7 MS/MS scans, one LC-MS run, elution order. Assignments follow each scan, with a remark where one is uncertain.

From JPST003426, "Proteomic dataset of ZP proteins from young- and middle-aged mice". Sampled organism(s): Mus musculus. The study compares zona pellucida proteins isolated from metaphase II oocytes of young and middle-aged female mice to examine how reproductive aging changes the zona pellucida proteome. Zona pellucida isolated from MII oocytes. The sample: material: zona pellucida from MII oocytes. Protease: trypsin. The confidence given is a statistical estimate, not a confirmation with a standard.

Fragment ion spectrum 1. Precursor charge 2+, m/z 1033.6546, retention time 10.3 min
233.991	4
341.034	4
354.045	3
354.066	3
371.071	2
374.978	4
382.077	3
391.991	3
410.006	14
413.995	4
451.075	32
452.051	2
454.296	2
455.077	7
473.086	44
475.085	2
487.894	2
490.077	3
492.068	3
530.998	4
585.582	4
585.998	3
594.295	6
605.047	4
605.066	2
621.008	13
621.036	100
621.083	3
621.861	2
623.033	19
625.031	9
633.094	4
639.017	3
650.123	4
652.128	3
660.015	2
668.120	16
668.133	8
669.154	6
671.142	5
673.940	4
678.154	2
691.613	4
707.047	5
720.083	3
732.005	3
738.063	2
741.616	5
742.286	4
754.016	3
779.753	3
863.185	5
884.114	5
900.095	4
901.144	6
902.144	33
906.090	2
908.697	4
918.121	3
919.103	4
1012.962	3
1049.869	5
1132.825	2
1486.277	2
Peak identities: -
Assignment: unassigned

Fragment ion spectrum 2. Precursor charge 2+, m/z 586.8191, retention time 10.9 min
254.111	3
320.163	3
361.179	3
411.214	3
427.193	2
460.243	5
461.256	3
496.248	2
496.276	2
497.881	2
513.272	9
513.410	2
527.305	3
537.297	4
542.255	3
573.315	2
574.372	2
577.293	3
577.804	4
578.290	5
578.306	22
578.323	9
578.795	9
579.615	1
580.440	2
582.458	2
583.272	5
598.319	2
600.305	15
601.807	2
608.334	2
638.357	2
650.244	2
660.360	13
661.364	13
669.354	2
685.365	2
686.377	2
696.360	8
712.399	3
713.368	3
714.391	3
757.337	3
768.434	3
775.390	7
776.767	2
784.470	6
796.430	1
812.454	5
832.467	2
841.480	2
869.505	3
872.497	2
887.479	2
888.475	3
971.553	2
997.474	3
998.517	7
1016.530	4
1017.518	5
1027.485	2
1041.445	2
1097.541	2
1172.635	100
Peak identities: p-NH3²⁺ at 578.306 | b(5) at 600.305 | y(6) at 660.360 | b(4) at 513.272 | b(6)-NH3 at 696.360 | y(7) at 775.390 | b(9) at 998.517 | b(7) at 812.454 | y(4) at 460.243 | b(5)-NH3 at 583.272 | y(9) at 1016.530 | y(8) at 888.475 | y(3) at 361.179 | b(4)-NH3 at 496.248
Assignment: RQLDSIVGER (0.99)
Modifications: none
Error: -6.2 ppm
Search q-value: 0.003
Stretches of unproven order: G8-E9

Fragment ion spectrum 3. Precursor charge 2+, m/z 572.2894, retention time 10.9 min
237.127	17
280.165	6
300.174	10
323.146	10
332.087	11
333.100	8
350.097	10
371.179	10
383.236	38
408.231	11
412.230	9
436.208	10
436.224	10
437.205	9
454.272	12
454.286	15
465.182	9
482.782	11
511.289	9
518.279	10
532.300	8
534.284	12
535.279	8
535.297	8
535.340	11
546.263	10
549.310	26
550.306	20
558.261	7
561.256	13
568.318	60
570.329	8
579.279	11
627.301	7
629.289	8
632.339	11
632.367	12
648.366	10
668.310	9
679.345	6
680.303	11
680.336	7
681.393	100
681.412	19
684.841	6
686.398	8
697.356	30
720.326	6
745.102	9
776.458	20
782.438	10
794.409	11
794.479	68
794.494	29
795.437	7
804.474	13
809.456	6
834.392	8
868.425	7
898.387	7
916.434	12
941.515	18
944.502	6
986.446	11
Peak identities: y(5) at 568.318 | y(3) at 383.236 | y(7) at 794.494 | y(6) at 681.412 | y(8) at 941.515 | y(4) at 454.272 | b(3)-H2O at 332.087 | NAH internal at 323.146 | LNAH internal at 436.224 | b(3) at 350.097 | b(5)-H2O at 558.261 | b(8) at 898.387
Assignment: DSM[Oxidation]LLNAHVK (0.99)
Modifications: oxidation on M3
Error: -9.7 ppm
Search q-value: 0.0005
Stretches of unproven order: D1-S2, V9-K10

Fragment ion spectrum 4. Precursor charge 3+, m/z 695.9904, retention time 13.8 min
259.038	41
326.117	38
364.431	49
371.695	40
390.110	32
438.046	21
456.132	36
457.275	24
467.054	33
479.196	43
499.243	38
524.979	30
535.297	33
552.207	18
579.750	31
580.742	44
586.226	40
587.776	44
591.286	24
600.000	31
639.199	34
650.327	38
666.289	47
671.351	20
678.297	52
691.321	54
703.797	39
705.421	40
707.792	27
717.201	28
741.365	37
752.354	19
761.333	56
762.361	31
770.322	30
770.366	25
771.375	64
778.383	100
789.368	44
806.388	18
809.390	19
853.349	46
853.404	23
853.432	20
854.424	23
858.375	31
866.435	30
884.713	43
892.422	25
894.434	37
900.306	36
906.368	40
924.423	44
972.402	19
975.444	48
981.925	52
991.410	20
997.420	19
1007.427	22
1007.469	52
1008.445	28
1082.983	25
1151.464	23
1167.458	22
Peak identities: -
Assignment: no reliable match

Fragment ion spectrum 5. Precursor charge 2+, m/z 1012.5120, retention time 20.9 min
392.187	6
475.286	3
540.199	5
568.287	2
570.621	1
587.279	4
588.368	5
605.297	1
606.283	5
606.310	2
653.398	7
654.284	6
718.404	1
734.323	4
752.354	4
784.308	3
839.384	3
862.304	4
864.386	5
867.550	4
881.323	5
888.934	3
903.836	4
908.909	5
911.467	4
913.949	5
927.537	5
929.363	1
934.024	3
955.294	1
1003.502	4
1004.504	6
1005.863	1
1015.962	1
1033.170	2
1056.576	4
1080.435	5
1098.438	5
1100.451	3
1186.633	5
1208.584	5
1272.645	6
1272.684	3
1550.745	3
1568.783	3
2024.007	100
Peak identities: p at 2024.007 | y(8) at 927.537 | y(5) at 588.368 | b(6)-H2O at 587.279 | y(9) at 1056.576 | b(7) at 752.354 | p-H2O²⁺ at 1003.502 | b(8) at 839.384 | y(11) at 1272.684 | y(4) at 475.286 | b(6) at 605.297
Assignment: VVDGSFFSEEPLELLSQK (0.90)
Modifications: none
Error: -2.7 ppm
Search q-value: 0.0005
Stretches of unproven order: V1-F6, P11-E13, L15-K18

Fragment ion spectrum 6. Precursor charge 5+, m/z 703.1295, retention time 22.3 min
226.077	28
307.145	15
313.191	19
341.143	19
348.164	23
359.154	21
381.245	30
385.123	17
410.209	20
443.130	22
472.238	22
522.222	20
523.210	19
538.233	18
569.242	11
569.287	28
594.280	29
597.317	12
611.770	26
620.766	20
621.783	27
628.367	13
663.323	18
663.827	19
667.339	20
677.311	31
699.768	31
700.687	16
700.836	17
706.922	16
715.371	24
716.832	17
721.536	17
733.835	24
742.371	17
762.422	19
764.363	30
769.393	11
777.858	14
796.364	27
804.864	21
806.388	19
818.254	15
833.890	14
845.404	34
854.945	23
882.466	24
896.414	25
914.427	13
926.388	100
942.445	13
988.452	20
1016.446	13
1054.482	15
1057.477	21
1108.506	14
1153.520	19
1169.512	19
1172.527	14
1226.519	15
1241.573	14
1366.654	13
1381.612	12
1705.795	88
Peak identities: b(8) at 926.388 | y(15) at 1705.795 | b(12)²⁺ at 677.311 | y(14)-NH3²⁺ at 796.364 | b(11)-H2O²⁺ at 611.770 | DKD internal at 359.154 | y(14)²⁺ at 804.864 | b(10) at 1169.512 | PEN internal at 341.143 | b(13)-H2O²⁺ at 716.832 | b(3) at 385.123 | b(9) at 1054.482 | y(10) at 1226.519 | b(5) at 569.242
Assignment: SHC[Carbamidomethyl]IAEVEKDAIPENLPPLTADFAEDKDVC[Carbamidomethyl]K (0.90)
Modifications: carbamidomethylation on C3 and carbamidomethylation on C30
Error: -15.2 ppm
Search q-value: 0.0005
Stretches of unproven order: S1-C3, I4-A5, E6-E8, A11-I12, P13-L16, P18-A21, D22-K31

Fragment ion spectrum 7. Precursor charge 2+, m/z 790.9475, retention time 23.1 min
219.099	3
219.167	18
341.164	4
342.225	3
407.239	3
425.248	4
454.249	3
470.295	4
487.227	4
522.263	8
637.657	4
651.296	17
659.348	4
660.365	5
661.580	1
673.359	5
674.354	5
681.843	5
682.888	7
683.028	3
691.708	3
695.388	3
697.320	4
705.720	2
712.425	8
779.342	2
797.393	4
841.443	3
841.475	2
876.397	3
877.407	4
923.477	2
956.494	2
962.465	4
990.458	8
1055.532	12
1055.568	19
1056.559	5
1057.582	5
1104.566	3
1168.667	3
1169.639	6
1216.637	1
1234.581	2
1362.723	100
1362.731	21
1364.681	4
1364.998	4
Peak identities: b(9) at 1055.568 | b(10) at 1168.667 | b(12)-NH3²⁺ at 695.388
Assignment: LAEVLRPFELTHR (0.25)